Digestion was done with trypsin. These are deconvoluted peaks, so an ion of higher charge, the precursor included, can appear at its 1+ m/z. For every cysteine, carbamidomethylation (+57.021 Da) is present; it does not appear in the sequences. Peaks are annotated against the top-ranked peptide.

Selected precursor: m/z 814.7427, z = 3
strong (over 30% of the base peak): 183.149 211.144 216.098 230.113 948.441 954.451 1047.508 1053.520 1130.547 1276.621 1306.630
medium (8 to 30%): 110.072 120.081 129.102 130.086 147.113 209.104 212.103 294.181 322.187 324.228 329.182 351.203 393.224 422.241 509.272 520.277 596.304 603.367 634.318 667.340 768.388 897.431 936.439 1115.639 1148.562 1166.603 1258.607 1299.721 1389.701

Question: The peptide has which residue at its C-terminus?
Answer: Lysine, written K.

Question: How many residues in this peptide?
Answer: Number of residues: 24.

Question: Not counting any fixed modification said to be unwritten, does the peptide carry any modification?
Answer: The answer is no.

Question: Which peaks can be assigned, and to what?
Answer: 147.113 -> y1 +K, 294.181 -> y2 +F, 351.203 -> y3 +G, 422.241 -> y4 +A, 509.272 -> y5 +S, 596.304 -> y6 +S, 667.340 -> y7 +A, 768.388 -> y8 +T, 897.431 -> y9 +E, 954.451 -> y10 +G, 1053.520 -> y11 +V, 1166.603 -> y12 +L, 322.187 -> b3 +ALH, 393.224 -> b4 +A, 603.367 -> b6 +PI, 948.441 -> b9 +DDD, 1047.508 -> b10 +V, 1148.562 -> b11 +T, 1276.621 -> b12 +Q, 1389.701 -> b13 +L, 129.102 -> y1-H2O, 130.086 -> y1-NH3, 936.439 -> y10-H2O, 1130.547 -> b11-H2O, 1258.607 -> b12-H2O, 183.149 -> int(PI-CO), 209.104 -> int(HA), 211.144 -> int(PI), 212.103 -> int(TQ-H2O), 216.098 -> int(SAG), 230.113 -> int(TQ), 329.182 -> int(VTQ), 110.072 -> imm(H), 120.081 -> imm(F)

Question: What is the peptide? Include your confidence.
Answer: ALHAPIDDDVTQLVGETASSAGFK 0.99